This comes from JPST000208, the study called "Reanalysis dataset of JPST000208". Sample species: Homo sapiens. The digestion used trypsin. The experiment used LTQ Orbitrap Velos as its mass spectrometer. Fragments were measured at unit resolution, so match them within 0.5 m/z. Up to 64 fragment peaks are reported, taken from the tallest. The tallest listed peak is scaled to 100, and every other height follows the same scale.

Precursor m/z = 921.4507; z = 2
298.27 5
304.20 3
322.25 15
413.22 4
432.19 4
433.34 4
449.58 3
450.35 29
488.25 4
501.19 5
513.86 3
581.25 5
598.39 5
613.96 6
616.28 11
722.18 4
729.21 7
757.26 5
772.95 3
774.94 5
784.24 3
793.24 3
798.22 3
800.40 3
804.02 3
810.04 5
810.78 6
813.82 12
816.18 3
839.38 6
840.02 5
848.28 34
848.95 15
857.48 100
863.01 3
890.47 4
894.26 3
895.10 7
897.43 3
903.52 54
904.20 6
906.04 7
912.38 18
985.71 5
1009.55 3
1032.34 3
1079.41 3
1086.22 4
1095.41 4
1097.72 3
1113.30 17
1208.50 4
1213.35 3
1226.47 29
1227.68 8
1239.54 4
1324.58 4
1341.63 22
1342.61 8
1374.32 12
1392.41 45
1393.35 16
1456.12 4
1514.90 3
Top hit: KSLGDDISSETSGDFRK
Conf.: 99%
Mods: none; Formula: C76H124N22O31; Cleavages seen: 9 of 16; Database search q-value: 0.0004; From protein: Annexin A3 (ANXA3, P12429); Precursor neutral mass: 1840.887 Da; Order not fixed by the main ion series: L3-D5, T11-D14, F15-K17
Assignments: 857.48 is y16++; 903.52 is b9; 1392.41 is b14; 848.28 is b16++ or y16-H2O++; 450.35 is y3; 1226.47 is y11; 1341.63 is y12; 912.38 is prec-H2O++; 1113.30 is y10; 1393.35 is b14 isotope; 813.82 is y15++; 616.28 is b6; 1342.61 is y12 isotope; 613.96 is y11++; 598.39 is b6-H2O; 501.19 is b5; 1208.50 is y11-H2O; 1324.58 is y12-NH3; 1095.41 is y10-H2O; 432.19 is y3-H2O; 513.86 is y9++; 1009.55 is y9-NH3; 1032.34 is b10